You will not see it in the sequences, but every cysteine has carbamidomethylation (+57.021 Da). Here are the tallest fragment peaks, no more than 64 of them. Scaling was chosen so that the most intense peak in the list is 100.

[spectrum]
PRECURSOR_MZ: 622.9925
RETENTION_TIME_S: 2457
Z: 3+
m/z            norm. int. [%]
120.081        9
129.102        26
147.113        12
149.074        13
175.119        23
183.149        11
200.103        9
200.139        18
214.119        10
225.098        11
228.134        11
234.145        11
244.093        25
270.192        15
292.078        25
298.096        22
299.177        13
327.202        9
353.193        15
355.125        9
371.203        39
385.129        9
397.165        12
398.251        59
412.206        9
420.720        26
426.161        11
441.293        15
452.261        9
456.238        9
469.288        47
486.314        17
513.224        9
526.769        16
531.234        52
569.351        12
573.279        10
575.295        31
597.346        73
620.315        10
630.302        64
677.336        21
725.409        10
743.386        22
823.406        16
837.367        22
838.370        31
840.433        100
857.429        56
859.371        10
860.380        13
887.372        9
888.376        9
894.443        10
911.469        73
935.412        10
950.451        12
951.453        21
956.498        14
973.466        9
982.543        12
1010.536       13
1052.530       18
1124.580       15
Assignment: RLQAQQDAVNIVCHSK
Estimated confidence: 0.99
PTMs: only the fixed ones
Calculated monoisotopic mass: 1865.9530 Da
From protein: 26S proteasome non-ATPase regulatory subunit 4 (PSMD4, P55036)
Annotated peaks:
147.11,y1
234.15,y2
371.20,y3
531.23,y4
630.30,y5
743.39,y6
857.43,y7
956.50,y8
270.19,b2
398.25,b3
469.29,b4
597.35,b5
299.18,b5++
725.41,b6
840.43,b7
420.72,b7++
911.47,b8
456.24,b8++
1010.54,b9
1124.58,b10
129.10,y1-H2O
353.19,y3-H2O
513.22,y4-H2O
452.26,b4-NH3
823.41,b7-NH3
412.21,b7-NH3++
894.44,b8-NH3
441.29,a4
569.35,a5
982.54,a9
200.10,int(QA)
200.14,int(NI-CO)
214.12,int(VN)
225.10,int(HS)
228.13,int(NI)
244.09,int(QD)
298.10,int(CH)
327.20,int(VNI)
385.13,int(CHS)
397.17,int(VCH)

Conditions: The analysed material came from Homo sapiens. Sample details: clinical group: histologically normal; time: fetal; material: liver; extract: basic reversed-phase peptide fractionation; method: basic reversed-phase fractionation, LTQ Orbitrap Elite; fraction: 23. Fragmentation was done with HCD.